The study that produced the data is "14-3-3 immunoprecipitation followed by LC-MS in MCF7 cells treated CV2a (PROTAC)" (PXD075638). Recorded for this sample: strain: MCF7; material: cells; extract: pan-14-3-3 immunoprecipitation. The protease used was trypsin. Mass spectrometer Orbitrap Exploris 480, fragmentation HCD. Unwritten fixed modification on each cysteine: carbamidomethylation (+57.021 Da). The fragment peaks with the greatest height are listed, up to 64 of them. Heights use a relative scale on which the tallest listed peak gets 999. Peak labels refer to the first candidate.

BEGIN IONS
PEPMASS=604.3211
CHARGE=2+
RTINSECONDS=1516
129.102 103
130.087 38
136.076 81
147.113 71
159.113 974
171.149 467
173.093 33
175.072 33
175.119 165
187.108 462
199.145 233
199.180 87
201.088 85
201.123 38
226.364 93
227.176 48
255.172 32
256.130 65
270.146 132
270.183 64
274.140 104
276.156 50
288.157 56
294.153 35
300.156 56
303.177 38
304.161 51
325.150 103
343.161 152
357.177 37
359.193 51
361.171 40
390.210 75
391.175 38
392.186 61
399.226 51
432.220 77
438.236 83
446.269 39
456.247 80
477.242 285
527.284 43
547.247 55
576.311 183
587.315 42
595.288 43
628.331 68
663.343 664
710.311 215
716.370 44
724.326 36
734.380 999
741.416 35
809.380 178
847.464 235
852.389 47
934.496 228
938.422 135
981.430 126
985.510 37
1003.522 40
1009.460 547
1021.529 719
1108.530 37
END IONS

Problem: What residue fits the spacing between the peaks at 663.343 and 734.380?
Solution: A residue mass of 71.037, that of alanine (A), matches the observed gap of 71.037.

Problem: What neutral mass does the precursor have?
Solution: In daltons, 1206.628, from (m/z − 1.00728) × 2.

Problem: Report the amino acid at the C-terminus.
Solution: Arginine, symbol R.

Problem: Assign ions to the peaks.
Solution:
175.119	y1
303.177	y2
390.210	y3
477.242	y4
576.311	y5
663.343	y6
734.380	y7
847.464	y8
934.496	y9
1021.529	y10
187.108	b2
274.140	b3
361.171	b4
716.370	y7-H2O
1003.522	y10-H2O
256.130	b3-H2O
343.161	b4-H2O
456.247	b5-H2O
527.284	b6-H2O
159.113	a2
175.072	int SS
201.123	int SL
270.146	int SSL-H2O
288.157	int SSL
359.193	int SSLA

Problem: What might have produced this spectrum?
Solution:
1. SVSSLASVSSQR (0.99)